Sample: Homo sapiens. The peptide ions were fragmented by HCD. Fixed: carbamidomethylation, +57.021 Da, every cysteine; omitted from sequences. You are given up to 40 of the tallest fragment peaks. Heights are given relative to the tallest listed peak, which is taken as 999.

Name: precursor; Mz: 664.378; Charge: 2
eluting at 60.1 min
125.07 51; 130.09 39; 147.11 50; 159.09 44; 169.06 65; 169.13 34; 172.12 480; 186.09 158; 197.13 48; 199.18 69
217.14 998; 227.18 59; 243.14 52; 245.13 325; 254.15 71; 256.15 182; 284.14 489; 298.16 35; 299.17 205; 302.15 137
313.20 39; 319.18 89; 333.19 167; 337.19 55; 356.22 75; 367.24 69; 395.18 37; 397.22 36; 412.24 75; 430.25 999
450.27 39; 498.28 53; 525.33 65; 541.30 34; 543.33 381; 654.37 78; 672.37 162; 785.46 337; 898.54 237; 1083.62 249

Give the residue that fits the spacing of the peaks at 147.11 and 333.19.
Difference 186.08, in line with tryptophan (W) (residue mass 186.08).

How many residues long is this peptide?
The peptide has 11 residues.

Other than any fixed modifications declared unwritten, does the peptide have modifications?
No, there is none to report.

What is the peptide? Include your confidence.
1) MLGQILELPWK | 0.99

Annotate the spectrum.
130.09 [y1-NH3] | 147.11 [y1] | 159.09 [immonium W] | 186.09 [internal GQ] | 199.18 [internal IL-CO] | 217.14 [a2] | 227.18 [internal IL] | 243.14 [internal LE] | 245.13 [b2] | 284.14 [b3-H2O] | 299.17 [internal LGQ] | 302.15 [b3] | 333.19 [y2] | 356.22 [internal ILE] | 397.22 [internal LPW] | 412.24 [y3-H2O] | 430.25 [y3] | 543.33 [y4] | 672.37 [y5] | 785.46 [y6] | 898.54 [y7] | 1083.62 [y9]

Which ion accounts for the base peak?
Identity of m/z 430.25: y3 - the last 3 residues (PWK), charge 1+.

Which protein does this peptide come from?
Fanconi anemia group E protein (FANCE, Q9HB96), residues 437 to 447.

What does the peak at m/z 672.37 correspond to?
The ion at m/z 672.37 is y5, corresponding to the last 5 residues (ELPWK), charge 1+.

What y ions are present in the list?
y1, y2, y3, y4, y5, y6, y7 and y9.